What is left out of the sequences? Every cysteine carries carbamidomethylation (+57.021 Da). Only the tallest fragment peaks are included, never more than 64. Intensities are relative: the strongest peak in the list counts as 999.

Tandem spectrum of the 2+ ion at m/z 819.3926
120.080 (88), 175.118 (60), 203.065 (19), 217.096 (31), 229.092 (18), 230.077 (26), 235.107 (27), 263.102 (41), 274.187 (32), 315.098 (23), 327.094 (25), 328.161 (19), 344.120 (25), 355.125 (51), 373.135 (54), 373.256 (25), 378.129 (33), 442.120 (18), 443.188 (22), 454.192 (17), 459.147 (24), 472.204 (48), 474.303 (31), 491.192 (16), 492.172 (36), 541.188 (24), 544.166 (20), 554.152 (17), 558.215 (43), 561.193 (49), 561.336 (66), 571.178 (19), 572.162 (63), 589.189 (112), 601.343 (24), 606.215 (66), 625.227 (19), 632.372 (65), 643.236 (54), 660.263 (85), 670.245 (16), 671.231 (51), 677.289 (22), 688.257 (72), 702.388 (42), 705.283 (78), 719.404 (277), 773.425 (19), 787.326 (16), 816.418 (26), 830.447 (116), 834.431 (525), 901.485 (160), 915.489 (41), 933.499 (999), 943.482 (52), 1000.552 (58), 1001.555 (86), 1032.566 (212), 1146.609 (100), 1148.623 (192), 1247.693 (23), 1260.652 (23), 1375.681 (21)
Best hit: FDDNNVVDSASTVVR
Assignment confidence: 99%
Other candidates: none in contention
Elemental formula: C68H108N20O27 | Precursor mass error: +0.8 ppm | Matched intensity: 68% | Bonds covered: 13 of 14 | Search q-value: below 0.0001 | Organism: Pisum sativum | Precursor neutral mass: 1636.771 Da | Order taken from the database: F1-D2
Ion assignments: 120.080 imm(F), 175.118 y1+, 229.092 int NN, 230.077 int DN, 235.107 a2+, 263.102 b2+, 274.187 y2+, 328.161 int NNV, 344.120 int DNN, 373.256 y3+, 378.129 b3+, 443.188 int DNNV, 459.147 int DDNN, 474.303 y4+, 492.172 b4+, 561.336 y5+, 589.189 b5-NH3+, 606.215 b5+, 632.372 y6+, 677.289 a6+, 688.257 b6-NH3+, 705.283 b6+, 719.404 y7+, 787.326 b7-NH3+, 816.418 y8-H2O+, 834.431 y8+, 915.489 y9-H2O+, 933.499 y9+, 1032.566 y10+, 1146.609 y11+, 1260.652 y12+, 1375.681 y13+
Further peaks fit a co-eluting peptide: DSSTVFVAGATGQAGIR/2 at m/z 818.92, with 203.065 b2+, 601.343 y6+, 702.388 y7+, 773.425 y8+, 830.447 y9+, 901.485 y10+, 1000.552 y11+

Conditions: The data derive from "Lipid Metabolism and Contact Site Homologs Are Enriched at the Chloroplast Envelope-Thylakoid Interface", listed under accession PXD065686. The biological source of the sample is Lathyrus oleraceus. The sample: material: chloroplast membrane fraction; extract: sucrose gradient membrane fraction, in-gel tryptic digest. Digest: trypsin. Data acquired on Orbitrap Eclipse.